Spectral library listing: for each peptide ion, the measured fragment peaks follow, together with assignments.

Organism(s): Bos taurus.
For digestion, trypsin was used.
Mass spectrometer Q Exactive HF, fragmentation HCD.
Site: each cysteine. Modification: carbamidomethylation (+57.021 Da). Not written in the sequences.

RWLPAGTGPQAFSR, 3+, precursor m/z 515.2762
147.1125:14.9
155.0808:3.6
157.1334:70.5
159.0761:4.4
159.0914:4.9 "imm W"
175.1185:18.7 "y1"
183.1125:9.3
185.1283:44.1
185.1643:3.6
187.0715:5.4
187.1077:5.8
187.1438:8.5
201.1235:13.4
209.0911:4.4
226.1188:8.9
229.1181:15.0
244.1651:5.2
258.1082:9.9
258.1436:4.3
288.2023:15.2
300.1554:28.1
304.1141:9.3
337.1864:6.9
343.1977:7.6
353.1856:8.3 "y6 2+"
365.1819:3.6
371.1923:13.6
389.2376:5.8
409.2191:9.9 "y3"
417.2439:12.9
428.2777:3.6 "a3"
456.2726:22.6 "b3"
480.2573:22.8 "y4"
494.7580:3.6
506.2998:7.6
528.2818:4.2
545.3035:32.5
546.3066:33.0
549.3403:5.6
591.2872:6.3 "y5-NH3"
596.3604:3.8
608.3158:11.9 "y5"
608.8100:9.0
624.3599:8.9 "b5"
648.4023:8.1
658.3859:24.1
658.8440:6.7
659.3906:29.4
681.3832:10.8 "b6"
705.3685:18.5 "y6"
715.8593:6.4
729.4244:18.2
730.4276:29.5
762.3968:7.5 "y7"
763.3898:4.3
782.4253:3.6 "b7"
815.4020:5.9
821.4383:5.6 "b8-H2O"
839.4506:7.0 "b8"
844.4517:38.6
845.4539:100.0
915.4911:11.6
916.4902:45.6
927.4600:4.2
Estimated probability: 0.99

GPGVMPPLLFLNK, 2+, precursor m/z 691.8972
147.1123:5.3 "y1"
155.0815:26.5 "b2"
159.0919:4.9
172.1077:14.3
175.1183:7.6
183.1492:7.4
212.1030:41.6 "b3"
215.9848:36.1
216.0113:39.9
226.1547:8.3
233.1646:49.3
254.1489:12.9 "PGV internal"
261.1584:15.7 "y2"
265.1648:12.7
270.1496:5.9
283.1769:65.7 "a4"
304.1135:27.4
308.7007:6.0
311.1721:26.0 "b4"
311.2151:6.0
343.1423:12.8
366.2132:25.3
392.4177:5.9
397.1925:6.0
414.2173:37.1 "a5"
421.2816:6.1 "PPLL internal"
442.2128:13.5 "b5"
521.3119:9.5 "y4"
568.3519:5.7 "PPLLF internal"
610.9484:6.4
629.3011:7.2
630.9589:6.8
681.4325:11.1 "PPLLFL internal"
717.3161:16.7
718.3154:17.4
737.2714:6.8
798.4634:6.1
813.5009:7.5
826.4868:10.2
827.4839:16.7
831.4066:6.6
844.5224:7.2 "y7"
893.1325:6.2
941.5853:100.0 "y8"
964.3898:5.9
1055.6014:7.3 "y9-NH3"
1072.6307:26.3 "y9"
1073.6165:10.5
1121.5095:16.3
1122.5234:38.7
Estimated probability: 0.99

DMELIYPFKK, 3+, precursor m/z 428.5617
149.0448:16.8
167.0556:7.0
171.0766:31.9
199.1791:7.7
215.1375:8.8
216.2255:62.4
217.1348:5.3
219.0803:26.6 "a2"
243.1350:9.5
247.0729:5.7 "b2"
259.7406:5.0
289.4184:4.8
293.2559:4.4
304.1031:19.0
341.0182:26.3
359.0283:100.0
369.4669:4.5
373.2234:5.4
374.1719:5.1
376.1164:11.6 "b3"
489.1977:6.1 "b4"
519.3317:22.1 "y4"
618.8804:5.1
682.3906:8.9 "y5"
Estimated probability: 0.99

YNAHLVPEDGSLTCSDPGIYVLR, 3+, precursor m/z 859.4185
147.1128:11.6
159.0917:10.1
171.0764:11.7
175.1192:22.9 "y1"
187.1438:13.1
195.1141:7.8
200.1404:9.9
201.1232:20.0
204.1344:14.3
213.0866:10.4
215.1389:10.5
217.4031:35.0
228.1322:6.8
246.1564:35.3
262.0867:10.8
288.2029:12.7 "y2"
303.2020:8.7
304.1097:17.9
304.1452:6.8
342.2050:7.3
347.1931:13.7
409.7529:8.7
421.2089:7.3
429.2874:8.2
460.2781:11.0
485.2057:6.7
486.2054:6.8 "b4"
526.3361:44.7
550.3350:20.3 "y4"
599.2947:23.7 "b5"
603.3103:8.4
670.3674:7.4 "a6"
698.3644:60.6 "b6"
699.3592:26.2
742.3427:9.2
745.4061:19.5
788.4449:19.5
789.3953:7.3
817.4928:100.0 "y7"
836.5009:9.6
843.3884:7.4
850.9155:8.7
851.3950:16.2
876.4109:11.2
916.5097:12.2
932.4983:11.1
959.5252:7.6
975.5202:7.2
977.4715:21.8
1019.5464:20.1 "y9"
1090.5475:12.7
1097.5172:7.2
1098.1071:7.5
1130.6217:11.5
1154.5665:17.2
1165.5127:12.3
1166.5345:7.2
1179.5812:27.3 "y10"
1183.5341:9.0 "b11"
1259.6570:8.6
1280.6302:14.8 "y11"
1390.7134:9.0
1649.9980:7.4
2285.8667:8.5
Estimated probability: 0.99

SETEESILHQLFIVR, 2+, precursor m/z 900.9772
147.1127:18.3
159.0923:16.7
169.1329:24.6
171.1138:17.2
173.1287:28.5
175.1193:46.4 "y1"
178.0857:19.0
197.1280:17.3
199.1802:13.1
201.1232:11.7
204.1352:16.3
206.1015:9.7
207.1132:16.4
211.1448:15.0
217.0823:19.2 "b2"
223.1079:32.0
227.1758:16.3
231.0976:16.2
233.0926:27.6
235.1073:46.4
243.1060:15.8
244.0929:15.0
250.1190:49.8
251.1027:36.8
278.1144:30.5
288.2031:32.6
304.1142:93.0
335.1364:32.8
346.1778:25.3
360.1380:12.8
372.2243:18.7
384.2273:18.1
387.2730:22.8 "y3"
402.2342:72.2
509.1071:11.5
543.0521:11.9
570.3273:100.0
628.4198:12.2
645.2379:16.8 "b6-H2O"
647.4225:14.9 "y5"
692.2415:20.1
727.3717:13.2
775.4791:18.3 "y6"
779.4130:11.8
792.9512:10.9 "y13 2+"
795.3937:14.1
884.1595:14.2
889.4163:15.5 "b8"
891.4399:14.5
912.5398:66.5 "y7"
913.5297:14.7
926.4736:14.5
1013.5107:13.3
1025.6167:36.4 "y8"
1026.6385:12.9
1256.5884:21.0
1257.5792:23.4
1354.7461:13.8
1452.7021:15.5
1454.7064:17.4
1484.8136:13.7
Estimated probability: 0.99